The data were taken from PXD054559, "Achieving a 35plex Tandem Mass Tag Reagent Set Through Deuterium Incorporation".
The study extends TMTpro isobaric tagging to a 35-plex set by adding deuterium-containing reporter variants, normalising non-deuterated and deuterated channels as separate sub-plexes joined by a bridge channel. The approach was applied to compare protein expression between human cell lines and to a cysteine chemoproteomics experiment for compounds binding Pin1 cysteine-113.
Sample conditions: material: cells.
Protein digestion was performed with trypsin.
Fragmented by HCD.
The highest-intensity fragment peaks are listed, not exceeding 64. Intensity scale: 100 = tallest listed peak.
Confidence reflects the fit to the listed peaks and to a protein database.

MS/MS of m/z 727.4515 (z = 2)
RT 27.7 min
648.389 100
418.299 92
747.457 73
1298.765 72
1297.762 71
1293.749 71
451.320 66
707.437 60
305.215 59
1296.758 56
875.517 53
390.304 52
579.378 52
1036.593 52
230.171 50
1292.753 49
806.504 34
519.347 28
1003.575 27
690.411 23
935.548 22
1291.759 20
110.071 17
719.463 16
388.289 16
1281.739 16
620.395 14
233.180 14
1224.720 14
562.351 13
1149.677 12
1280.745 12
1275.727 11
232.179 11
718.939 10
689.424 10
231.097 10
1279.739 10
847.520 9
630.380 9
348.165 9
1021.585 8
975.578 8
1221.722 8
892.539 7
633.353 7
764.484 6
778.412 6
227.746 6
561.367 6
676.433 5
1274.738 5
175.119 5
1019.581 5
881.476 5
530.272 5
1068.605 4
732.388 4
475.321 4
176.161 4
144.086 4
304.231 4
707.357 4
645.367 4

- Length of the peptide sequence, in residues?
  The peptide is 7 residues long.

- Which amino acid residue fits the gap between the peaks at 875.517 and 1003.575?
  Observed 128.058, residue mass 128.059, matched to glutamine (Q).

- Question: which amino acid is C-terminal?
  K, lysine.

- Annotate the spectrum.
  231.097 [internal-TE]; 305.215 [whole tag]; 390.304 [a1]; 418.299 [b1]; 451.320 [y1]; 519.347 [b2]; 561.367 [y2-18]; 562.351 [y2-17]; 579.378 [y2]; 620.395 [a3]; 630.380 [b3-18]; 648.389 [b3]; 689.424 [y3-18]; 690.411 [y3-17]; 707.437 [y3]; 718.939 [precursor-17^2]; 719.463 [a4]; 747.457 [b4]; 806.504 [y4]; 847.520 [a5]; 875.517 [b5]; 935.548 [y5]; 975.578 [a6]; 1003.575 [b6]; 1036.593 [y6]

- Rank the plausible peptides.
  [+304.2071]-ITEVQQK[+304.2071]
Assignment confidence: 90%
Could also be: none

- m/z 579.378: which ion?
  That's y2 at m/z 579.378, in other words the last 2 residues (QK), charge 1+.

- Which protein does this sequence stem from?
  Exosome complex component RRP4 (EXOSC2, Q13868), residues 88 to 94.

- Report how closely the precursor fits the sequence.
  Calculated m/z: 727.4471; error: +6.0 ppm.

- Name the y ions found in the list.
  y1, y2, y3, y4, y5 and y6.